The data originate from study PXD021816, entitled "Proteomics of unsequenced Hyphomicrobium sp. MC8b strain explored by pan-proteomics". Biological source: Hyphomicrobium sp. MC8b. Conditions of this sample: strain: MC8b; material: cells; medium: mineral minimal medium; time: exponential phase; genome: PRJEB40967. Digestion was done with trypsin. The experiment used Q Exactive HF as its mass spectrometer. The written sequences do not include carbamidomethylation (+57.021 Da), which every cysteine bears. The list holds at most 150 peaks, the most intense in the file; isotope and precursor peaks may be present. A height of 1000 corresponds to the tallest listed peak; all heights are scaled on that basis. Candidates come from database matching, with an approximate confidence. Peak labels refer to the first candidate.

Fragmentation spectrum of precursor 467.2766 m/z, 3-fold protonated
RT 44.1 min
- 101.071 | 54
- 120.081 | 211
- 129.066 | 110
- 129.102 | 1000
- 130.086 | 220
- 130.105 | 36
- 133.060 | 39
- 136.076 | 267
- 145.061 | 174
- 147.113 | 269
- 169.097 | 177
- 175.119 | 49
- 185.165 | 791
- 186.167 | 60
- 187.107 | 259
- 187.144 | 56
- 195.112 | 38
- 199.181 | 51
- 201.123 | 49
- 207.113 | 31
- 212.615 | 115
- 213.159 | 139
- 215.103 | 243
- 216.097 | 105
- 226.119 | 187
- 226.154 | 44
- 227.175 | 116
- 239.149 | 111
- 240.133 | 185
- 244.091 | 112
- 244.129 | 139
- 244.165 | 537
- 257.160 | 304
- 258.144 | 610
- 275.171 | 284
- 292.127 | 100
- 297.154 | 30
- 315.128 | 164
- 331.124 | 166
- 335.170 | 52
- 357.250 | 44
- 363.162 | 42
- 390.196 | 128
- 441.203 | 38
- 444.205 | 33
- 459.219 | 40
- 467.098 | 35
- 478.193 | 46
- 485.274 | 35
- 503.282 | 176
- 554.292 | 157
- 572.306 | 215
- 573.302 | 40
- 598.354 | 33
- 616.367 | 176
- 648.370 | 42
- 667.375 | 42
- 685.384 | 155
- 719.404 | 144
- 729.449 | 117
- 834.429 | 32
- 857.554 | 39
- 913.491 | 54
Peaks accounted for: y1 +K = 147.113; y2 +Q = 275.171; y3 +D = 390.196; y4 +L = 503.282; y5 +I = 616.367; y6 +I = 729.449; b2 +VL = 213.159; y1-18 = 129.102; y1-17 = 130.086; y2-18 = 257.160; y2-17 = 258.144; y4-18 = 485.274; y5-18 = 598.354; a2 = 185.165; int(SGA) = 216.097; int(GAD) = 244.091; int(SGAD) = 331.124; imm Q = 101.071; y1-18+i = 130.105; a2+i = 186.167
First choice: VLSGADKIILDQK
Posterior probability: 99%
Elemental formula: C62H110N16O20 | Theoretical neutral mass: 1398.8082 Da | Error: -0.2 ppm | Explained intensity: 50% | Bond coverage: 7 of 12 | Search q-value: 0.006 | Neutral mass: 1398.808 Da